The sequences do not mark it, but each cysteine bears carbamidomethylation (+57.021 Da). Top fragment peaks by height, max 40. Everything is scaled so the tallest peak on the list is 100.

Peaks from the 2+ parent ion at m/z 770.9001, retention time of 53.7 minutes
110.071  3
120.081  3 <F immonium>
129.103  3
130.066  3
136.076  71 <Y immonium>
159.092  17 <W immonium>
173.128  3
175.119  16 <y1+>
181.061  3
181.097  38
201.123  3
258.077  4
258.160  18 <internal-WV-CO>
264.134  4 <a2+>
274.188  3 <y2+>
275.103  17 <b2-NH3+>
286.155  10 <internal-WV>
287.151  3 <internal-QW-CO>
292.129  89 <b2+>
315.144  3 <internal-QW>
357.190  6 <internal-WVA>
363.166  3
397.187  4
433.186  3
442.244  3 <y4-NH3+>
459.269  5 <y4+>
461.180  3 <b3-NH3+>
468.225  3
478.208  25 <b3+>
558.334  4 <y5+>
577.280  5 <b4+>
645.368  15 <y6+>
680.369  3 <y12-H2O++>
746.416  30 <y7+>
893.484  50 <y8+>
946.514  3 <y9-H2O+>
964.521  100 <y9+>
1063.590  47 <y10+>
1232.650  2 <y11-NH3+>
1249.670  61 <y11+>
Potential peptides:
#1 YQWVAFTSVNAVR (99%)
Molecular formula: C72H105N19O19; Monoisotopic mass: 1539.7834 Da; Backbone bonds with an ion: 10 of 12; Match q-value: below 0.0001; Protein match: Uroporphyrin-III C-methyltransferase (hemD, Q0RS15); Position in protein: 384-396; Taxon: Frankia alni; Residues whose order the peaks leave open: Y1-Q2, N10-A11

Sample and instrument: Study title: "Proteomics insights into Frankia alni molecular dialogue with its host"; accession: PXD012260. Species of origin: Frankia alni ACN14a. Conditions of this sample: strain: ACN14a. Proteins were digested with trypsin. Spectra were acquired on Q Exactive.